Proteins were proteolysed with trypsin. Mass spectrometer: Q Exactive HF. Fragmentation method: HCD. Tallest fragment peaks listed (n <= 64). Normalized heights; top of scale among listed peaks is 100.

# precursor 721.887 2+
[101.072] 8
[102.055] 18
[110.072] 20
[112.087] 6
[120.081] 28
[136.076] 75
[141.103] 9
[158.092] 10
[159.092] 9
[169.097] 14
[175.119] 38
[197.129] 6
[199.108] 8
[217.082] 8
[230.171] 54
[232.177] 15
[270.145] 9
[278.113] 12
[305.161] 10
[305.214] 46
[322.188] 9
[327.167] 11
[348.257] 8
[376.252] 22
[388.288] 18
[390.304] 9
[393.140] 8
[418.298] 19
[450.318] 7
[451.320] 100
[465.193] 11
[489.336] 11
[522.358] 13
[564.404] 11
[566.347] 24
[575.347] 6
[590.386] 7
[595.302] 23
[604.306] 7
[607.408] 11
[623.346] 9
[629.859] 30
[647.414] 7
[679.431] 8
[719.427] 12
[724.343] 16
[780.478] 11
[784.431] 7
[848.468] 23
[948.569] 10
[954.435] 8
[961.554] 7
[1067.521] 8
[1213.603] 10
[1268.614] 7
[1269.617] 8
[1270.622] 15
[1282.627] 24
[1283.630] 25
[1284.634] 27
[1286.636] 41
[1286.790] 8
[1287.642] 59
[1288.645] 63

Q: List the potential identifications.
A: (tmtpro)-AITEELC(cam)FR
Confidence: 0.99

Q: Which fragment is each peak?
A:
immonium E 102.06
immonium R-NH3 112.09
immonium F 120.08
y1-NH3 158.09
y1 175.12
y2-NH3 305.16
whole tag 305.21
y2 322.19
a1 348.26
b1 376.25
y3-NH3 465.19
b2 489.34
b3 590.39
y4 595.30
b4 719.43
y5 724.34
b5 848.47
y7 954.44
b6 961.55
y8 1067.52

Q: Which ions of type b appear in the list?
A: b1, b2, b3, b4, b5 and b6.

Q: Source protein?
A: UDP-glycosyltransferase 88A1 (UGT88A1, Q9LK73), residues 227 to 235 (not unique: other genes encoding it, 3).